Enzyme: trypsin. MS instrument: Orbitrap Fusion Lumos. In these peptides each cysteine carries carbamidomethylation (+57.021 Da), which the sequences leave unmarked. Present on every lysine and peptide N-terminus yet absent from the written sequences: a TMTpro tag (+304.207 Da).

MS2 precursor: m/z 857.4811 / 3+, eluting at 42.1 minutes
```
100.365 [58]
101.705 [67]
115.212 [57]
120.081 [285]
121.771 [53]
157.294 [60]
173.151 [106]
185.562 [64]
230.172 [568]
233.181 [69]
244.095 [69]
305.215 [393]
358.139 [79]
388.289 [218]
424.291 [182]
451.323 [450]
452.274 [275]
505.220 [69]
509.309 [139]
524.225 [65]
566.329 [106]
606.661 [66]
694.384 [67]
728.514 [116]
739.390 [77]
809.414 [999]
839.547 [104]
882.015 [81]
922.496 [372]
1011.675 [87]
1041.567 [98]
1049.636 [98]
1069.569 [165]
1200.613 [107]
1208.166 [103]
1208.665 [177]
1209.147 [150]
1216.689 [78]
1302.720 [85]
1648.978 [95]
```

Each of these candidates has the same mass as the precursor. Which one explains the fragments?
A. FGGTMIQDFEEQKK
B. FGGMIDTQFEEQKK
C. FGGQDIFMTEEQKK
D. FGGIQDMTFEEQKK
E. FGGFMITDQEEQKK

Option C: FGGQDIFMTEEQKK.

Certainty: high, 99%
Labelled peaks: 809.414 = b5; 451.323 = y1; 305.215 = cleaved tag; 922.496 = b6; 120.081 = Imm-F; 424.291 = a1; 1069.569 = b7; 509.309 = b2; 1200.613 = b8; 566.329 = b3; 1041.567 = a7; 1011.675 = y3; 358.139 = int(GGQD); 244.095 = int(QD); 694.384 = b4